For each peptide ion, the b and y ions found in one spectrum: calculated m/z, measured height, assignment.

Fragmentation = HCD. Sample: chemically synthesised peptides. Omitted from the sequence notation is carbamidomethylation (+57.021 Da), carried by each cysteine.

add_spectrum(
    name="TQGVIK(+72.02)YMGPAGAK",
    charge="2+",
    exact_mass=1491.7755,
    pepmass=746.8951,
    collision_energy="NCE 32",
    ms2=[(147.1128, 0.777, "y1"), (218.1499, 0.069, "y2"), (230.1135, 1.000, "b2"), (275.1714, 0.274, "y3"), (287.1350, 0.678, "b3"), (346.2085, 0.041, "y4"), (386.2034, 0.460, "b4"), (443.2613, 0.430, "y5"), (497.7549, 0.028, "y9++"), (499.2875, 0.105, "b5"), (500.2827, 0.567, "y6"), (554.2970, 0.080, "y10++"), (631.3232, 0.372, "y7"), (699.4036, 0.038, "b6"), (794.3865, 0.603, "y8"), (862.4669, 0.040, "b7"), (994.5026, 0.702, "y9"), (1107.5867, 0.742, "y10"), (1206.6552, 0.102, "y11"), (1263.6765, 0.398, "y12"), (1391.7351, 0.011, "y13")]
)

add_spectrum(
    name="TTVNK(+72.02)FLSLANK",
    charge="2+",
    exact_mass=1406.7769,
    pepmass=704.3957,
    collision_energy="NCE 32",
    ms2=[(147.1128, 0.862, "y1"), (203.1026, 0.739, "b2"), (261.1557, 0.297, "y2"), (332.1928, 0.437, "y3"), (416.2140, 0.450, "b4"), (445.2769, 0.110, "y4"), (496.7924, 0.053, "y8++"), (532.3090, 0.338, "y5"), (553.8138, 0.044, "y9++"), (616.3301, 0.082, "b5"), (645.3930, 0.357, "y6"), (763.3985, 1.000, "b6"), (792.4614, 0.555, "y7"), (992.5775, 0.019, "y8"), (1106.6205, 0.661, "y9"), (1205.6888, 0.138, "y10")]
)

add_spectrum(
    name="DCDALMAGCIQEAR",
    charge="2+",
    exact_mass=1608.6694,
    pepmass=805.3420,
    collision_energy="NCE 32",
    ms2=[(175.1190, 0.529, "y1"), (246.1561, 0.108, "y2"), (276.0649, 0.270, "b2"), (375.1987, 0.121, "y3"), (391.0918, 0.725, "b3"), (462.1289, 0.877, "b4"), (503.2572, 0.199, "y4"), (575.2130, 0.251, "b5"), (616.3413, 0.097, "y5"), (706.2535, 0.103, "b6"), (776.3719, 0.153, "y6"), (777.2906, 0.030, "b7"), (833.3934, 0.861, "y7"), (834.3121, 0.015, "b8"), (904.4305, 1.000, "y8"), (1035.4711, 0.875, "y9"), (1148.5551, 0.370, "y10"), (1334.6191, 0.058, "y12"), (1364.5280, 0.009, "b12")]
)

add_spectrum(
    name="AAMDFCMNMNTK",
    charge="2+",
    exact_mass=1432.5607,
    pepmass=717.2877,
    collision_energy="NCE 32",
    ms2=[(143.0815, 0.751, "b2"), (147.1128, 1.000, "y1"), (248.1605, 0.278, "y2"), (274.1220, 0.186, "b3"), (362.2034, 0.178, "y3"), (389.1489, 0.241, "b4"), (449.6826, 0.066, "y7++"), (493.2439, 0.073, "y4"), (536.2173, 0.167, "b5"), (607.2868, 0.430, "y5"), (696.2480, 0.059, "b6"), (738.3273, 0.604, "y6"), (898.3580, 0.804, "y7"), (941.3314, 0.024, "b8"), (1045.4264, 0.618, "y8"), (1160.4534, 0.683, "y9"), (1291.4938, 0.054, "y10")]
)

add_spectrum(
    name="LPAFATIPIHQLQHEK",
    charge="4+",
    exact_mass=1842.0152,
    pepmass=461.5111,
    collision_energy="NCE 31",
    ms2=[(147.1128, 0.215, "y1"), (181.0958, 0.005, "y4+++"), (207.1108, 0.038, "y3++"), (211.1441, 0.100, "b2"), (276.1554, 0.176, "y2"), (282.1812, 0.055, "b3"), (377.2086, 0.324, "y9+++"), (413.2143, 0.093, "y3"), (429.2496, 0.118, "b4"), (460.2408, 0.628, "y7++"), (472.2649, 0.007, "y12+++"), (500.2867, 0.149, "b5"), (516.7829, 0.089, "y8++"), (541.2729, 0.013, "y4"), (565.3093, 1.000, "y9++"), (566.3105, 0.245, "b15+++"), (577.3176, 0.006, "y15+++"), (601.3344, 0.166, "b6"), (621.8513, 0.086, "y10++"), (654.3569, 0.034, "y5"), (714.4185, 0.047, "b7"), (781.4279, 0.047, "y13++"), (782.4155, 0.057, "y6"), (816.9465, 0.030, "y14++"), (919.4744, 0.210, "y7"), (924.5553, 0.017, "b9"), (1129.6113, 0.026, "y9")]
)

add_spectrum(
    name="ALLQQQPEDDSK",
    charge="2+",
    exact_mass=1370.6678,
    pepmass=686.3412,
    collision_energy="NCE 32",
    ms2=[(147.1128, 0.071, "y1"), (185.1284, 0.563, "b2"), (234.1448, 0.202, "y2"), (298.2125, 0.166, "b3"), (345.6507, 0.023, "y6++"), (349.1718, 0.098, "y3"), (426.2711, 0.067, "b4"), (464.1987, 0.112, "y4"), (473.7093, 0.006, "y8++"), (537.7385, 0.021, "y9++"), (554.3297, 0.070, "b5"), (593.2413, 0.057, "y5"), (594.2806, 0.034, "y10++"), (650.8226, 0.008, "y11++"), (682.3882, 0.048, "b6"), (690.2941, 1.000, "y6"), (818.3527, 0.096, "y7"), (908.4836, 0.001, "b8"), (946.4113, 0.139, "y8"), (1074.4698, 0.084, "y9"), (1138.5375, 0.003, "b10"), (1187.5538, 0.079, "y10"), (1225.5696, 0.001, "b11"), (1300.6379, 0.002, "y11")]
)

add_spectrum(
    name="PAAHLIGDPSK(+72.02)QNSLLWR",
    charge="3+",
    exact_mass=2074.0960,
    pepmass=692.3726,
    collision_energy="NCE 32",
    ms2=[(169.0972, 0.098, "b2"), (175.1190, 0.526, "y1"), (240.1343, 0.045, "b3"), (245.6423, 0.026, "b5++"), (361.1983, 0.399, "y2"), (377.1932, 0.382, "b4"), (388.2085, 0.341, "b8++"), (458.7536, 0.024, "y7++"), (474.2823, 0.346, "y3"), (480.2509, 0.073, "b10++"), (490.2773, 0.530, "b5"), (580.3090, 0.134, "b11++"), (587.3664, 0.160, "y4"), (603.3613, 0.297, "b6"), (644.3383, 0.039, "b12++"), (650.8541, 0.275, "y10++"), (660.3828, 0.130, "b7"), (674.3984, 0.597, "y5"), (701.3597, 0.026, "b13++"), (775.4097, 0.740, "b8"), (788.4413, 1.000, "y6"), (793.4203, 0.012, "y13++"), (801.4177, 0.035, "b15++"), (849.9623, 0.050, "y14++"), (872.4625, 0.107, "b9"), (916.4999, 0.895, "y7"), (918.4918, 0.145, "y15++"), (959.4945, 0.251, "b10"), (1116.6160, 0.235, "y8"), (1159.6106, 0.053, "b11"), (1203.6481, 0.086, "y9"), (1287.6692, 0.020, "b12"), (1300.7008, 0.029, "y10"), (1401.7122, 0.005, "b13"), (1472.7493, 0.003, "y12")]
)

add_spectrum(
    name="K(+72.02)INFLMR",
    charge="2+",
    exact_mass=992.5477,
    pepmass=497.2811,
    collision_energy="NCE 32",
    ms2=[(175.1190, 0.265, "y1"), (306.1594, 0.099, "y2"), (314.2074, 0.117, "b2"), (419.2435, 0.136, "y3"), (428.2504, 0.071, "b3"), (566.3119, 0.138, "y4"), (575.3188, 0.019, "b4"), (680.3549, 1.000, "y5"), (793.4389, 0.246, "y6")]
)

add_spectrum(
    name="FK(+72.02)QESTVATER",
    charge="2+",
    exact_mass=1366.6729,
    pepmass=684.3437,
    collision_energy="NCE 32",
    ms2=[(175.1190, 0.213, "y1"), (304.1616, 0.022, "y2"), (348.1918, 0.544, "b2"), (382.2009, 0.009, "y7++"), (397.1900, 0.002, "b6++"), (405.2092, 0.070, "y3"), (476.2463, 0.358, "y4"), (476.2504, 0.358, "b3"), (510.7515, 0.014, "y9++"), (575.3148, 0.105, "y5"), (597.2878, 0.017, "b10++"), (605.2930, 0.038, "b4"), (610.8095, 0.063, "y10++"), (676.3624, 0.145, "y6"), (692.3250, 0.003, "b5"), (763.3945, 0.376, "y7"), (793.3727, 0.002, "b6"), (892.4371, 0.430, "y8"), (892.4411, 0.430, "b7"), (1020.4956, 1.000, "y9"), (1064.5259, 0.009, "b9"), (1193.5685, 0.007, "b10")]
)

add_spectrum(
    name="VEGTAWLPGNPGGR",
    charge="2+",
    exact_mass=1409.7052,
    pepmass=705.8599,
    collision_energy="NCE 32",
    ms2=[(175.1190, 0.194, "y1"), (229.1183, 0.110, "b2"), (232.1404, 0.014, "y2"), (286.1397, 0.034, "b3"), (289.1619, 0.007, "y3"), (327.6695, 0.006, "y7++"), (384.2116, 0.034, "y8++"), (386.2146, 0.103, "y4"), (387.1874, 0.012, "b4"), (477.2512, 0.020, "y9++"), (500.2576, 0.022, "y5"), (557.2791, 0.011, "y6"), (644.3038, 0.030, "b6"), (654.3318, 1.000, "y7"), (656.3256, 0.028, "y13++"), (757.3879, 0.038, "b7"), (767.4158, 0.225, "y8"), (953.4952, 0.338, "y9"), (1024.5323, 0.108, "y10"), (1125.5800, 0.023, "y11"), (1182.6014, 0.112, "y12")]
)

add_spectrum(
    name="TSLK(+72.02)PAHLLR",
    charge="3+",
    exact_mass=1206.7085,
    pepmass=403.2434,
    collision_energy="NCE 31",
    ms2=[(175.1190, 0.423, "y1"), (189.0870, 0.191, "b2"), (269.6766, 0.106, "y4++"), (288.2030, 0.293, "y2"), (300.1736, 0.011, "b5++"), (302.1711, 0.009, "b3"), (305.1952, 0.033, "y5++"), (353.7216, 0.417, "y6++"), (401.2871, 0.122, "y3"), (404.2216, 0.473, "b7++"), (453.7796, 0.546, "y7++"), (502.2871, 0.002, "b4"), (510.3217, 0.086, "y8++"), (517.3057, 0.018, "b9++"), (538.3460, 0.112, "y4"), (553.8376, 0.027, "y9++"), (609.3831, 0.071, "y5"), (706.4359, 1.000, "y6"), (906.5519, 0.036, "y7")]
)

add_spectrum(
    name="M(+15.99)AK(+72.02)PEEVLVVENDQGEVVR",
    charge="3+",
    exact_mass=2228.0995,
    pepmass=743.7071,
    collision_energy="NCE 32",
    ms2=[(175.1190, 0.920, "y1"), (219.0798, 0.073, "b2"), (274.1874, 0.216, "y2"), (280.1635, 0.064, "y5++"), (373.2558, 0.161, "y3"), (387.6706, 0.179, "b6++"), (419.1959, 0.516, "b3"), (437.2048, 0.379, "b7++"), (493.7468, 0.324, "b8++"), (523.2491, 0.185, "y9++"), (543.2810, 0.094, "b9++"), (559.3198, 0.408, "y5"), (572.7833, 0.093, "y10++"), (592.8152, 0.042, "b10++"), (622.3175, 0.067, "y11++"), (645.2913, 0.203, "b5"), (657.3365, 0.064, "b11++"), (687.3784, 0.553, "y6"), (771.8715, 0.018, "b13++"), (774.3339, 0.518, "b6"), (802.4053, 0.184, "y7"), (857.4363, 0.018, "y15++"), (873.4022, 1.000, "b7"), (916.4483, 0.444, "y8"), (986.4863, 0.580, "b8"), (1041.5393, 0.115, "y18++"), (1045.4908, 0.472, "y9"), (1085.5547, 0.296, "b9"), (1144.5593, 0.547, "y10"), (1243.6277, 0.130, "y11")]
)

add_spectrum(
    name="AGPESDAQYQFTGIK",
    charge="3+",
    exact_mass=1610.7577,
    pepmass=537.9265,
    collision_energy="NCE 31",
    ms2=[(129.0659, 0.364, "b2"), (147.1128, 0.896, "y1"), (159.1128, 0.008, "y3++"), (209.6366, 0.033, "y4++"), (226.1186, 0.149, "b3"), (260.1969, 0.208, "y2"), (283.1708, 0.034, "y5++"), (317.2183, 0.353, "y3"), (347.2001, 0.091, "y6++"), (355.1612, 0.310, "b4"), (418.2660, 0.622, "y4"), (428.7318, 0.094, "y7++"), (442.1932, 0.069, "b5"), (557.2202, 0.408, "b6"), (565.3344, 1.000, "y5"), (628.2573, 0.465, "b7"), (693.3930, 0.986, "y6"), (742.3568, 0.021, "y13++"), (756.3159, 0.221, "b8"), (856.4564, 0.750, "y7"), (919.3792, 0.040, "b9"), (984.5149, 0.046, "y8"), (1047.4377, 0.003, "b10"), (1170.5790, 0.021, "y10"), (1257.6110, 0.015, "y11")]
)